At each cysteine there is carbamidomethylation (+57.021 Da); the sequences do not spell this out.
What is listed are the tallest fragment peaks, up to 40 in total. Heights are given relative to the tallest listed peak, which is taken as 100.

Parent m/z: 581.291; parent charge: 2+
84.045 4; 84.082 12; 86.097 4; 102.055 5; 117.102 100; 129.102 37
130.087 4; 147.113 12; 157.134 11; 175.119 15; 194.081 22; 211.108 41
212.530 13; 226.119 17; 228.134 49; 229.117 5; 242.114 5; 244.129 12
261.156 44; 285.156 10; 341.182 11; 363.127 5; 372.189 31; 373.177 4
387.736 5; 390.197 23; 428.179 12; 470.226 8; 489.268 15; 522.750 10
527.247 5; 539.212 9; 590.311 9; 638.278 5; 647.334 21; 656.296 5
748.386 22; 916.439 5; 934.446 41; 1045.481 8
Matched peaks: [(147.113, "y1"), (261.156, "y2"), (390.197, "y3"), (489.268, "y4"), (590.311, "y5"), (647.334, "y6"), (748.386, "y7"), (934.446, "y9"), (228.134, "b2"), (285.156, "b3"), (129.102, "y1-H2O"), (130.087, "y1-NH3"), (244.129, "y2-NH3"), (372.189, "y3-H2O"), (373.177, "y3-NH3"), (916.439, "y9-H2O"), (1045.481, "y10-NH3"), (522.750, "y10-H2O++"), (211.108, "b2-NH3"), (656.296, "b7-NH3"), (229.117, "internal VE"), (84.045, "E-H2O immonium"), (84.082, "K-NH3 immonium"), (102.055, "E immonium")]
Suggested sequence: VQGETGTVENK (confident, 99%)
Modifications: none
Chemical formula: C47H80N14O20
Intensity explained: 64%
Bond coverage: 9 of 10
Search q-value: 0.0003
Observed mass: 1160.567 Da
Order not fixed by the main ion series: V1-Q2

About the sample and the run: The sample originates from Hyphomicrobium sp. MC8b. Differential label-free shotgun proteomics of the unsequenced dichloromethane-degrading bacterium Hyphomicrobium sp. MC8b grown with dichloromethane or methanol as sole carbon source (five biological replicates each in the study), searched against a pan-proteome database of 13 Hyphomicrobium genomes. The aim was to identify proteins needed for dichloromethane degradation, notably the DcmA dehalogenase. The protease used was trypsin. Spectra from Q Exactive HF.